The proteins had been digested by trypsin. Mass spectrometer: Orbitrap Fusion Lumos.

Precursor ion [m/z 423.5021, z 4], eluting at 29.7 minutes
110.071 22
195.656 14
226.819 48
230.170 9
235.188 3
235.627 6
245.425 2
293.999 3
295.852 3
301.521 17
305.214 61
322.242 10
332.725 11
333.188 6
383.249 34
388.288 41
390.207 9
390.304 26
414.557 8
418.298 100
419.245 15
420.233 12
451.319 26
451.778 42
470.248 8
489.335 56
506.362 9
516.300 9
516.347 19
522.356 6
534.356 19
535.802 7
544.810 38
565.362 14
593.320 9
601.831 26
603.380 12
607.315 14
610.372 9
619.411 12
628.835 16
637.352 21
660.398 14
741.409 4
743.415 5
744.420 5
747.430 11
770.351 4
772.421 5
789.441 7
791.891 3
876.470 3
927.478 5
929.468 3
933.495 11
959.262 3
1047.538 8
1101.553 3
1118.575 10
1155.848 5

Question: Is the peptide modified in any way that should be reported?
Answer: Yes. Mods: a TMTpro tag on the N-terminus and a TMTpro tag on K10.

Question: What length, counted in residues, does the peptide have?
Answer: The peptide has 10 residues.

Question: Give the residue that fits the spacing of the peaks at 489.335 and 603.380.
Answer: The gap comes to 114.045. The residue that fits is asparagine (N), residue mass 114.043.

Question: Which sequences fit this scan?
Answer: [TMTpro]-IANGEHTGRK[TMTpro] (firm, 99%)

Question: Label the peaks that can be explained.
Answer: immonium H at 110.071, y5(3+) at 301.521, cleaved tag at 305.214, y3(2+) at 332.725, y4(2+) at 383.249, a1 at 390.304, b1 at 418.298, parent-17(4+) at 419.245, y1 at 451.319, y5(2+) at 451.778, b2 at 489.335, y6(2+) at 516.300, y7-18(2+) at 535.802, y7(2+) at 544.810, y8-17(2+) at 593.320, y8(2+) at 601.831, b3 at 603.380, y9-17(2+) at 628.835, y9(2+) at 637.352, b4 at 660.398, b5-17 at 772.421, b5 at 789.441

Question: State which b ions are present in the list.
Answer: b1, b2, b3, b4 and b5.

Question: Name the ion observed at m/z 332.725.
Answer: That peak, m/z 332.725, is y3(2+): the last 3 residues (GRK), charge 2+.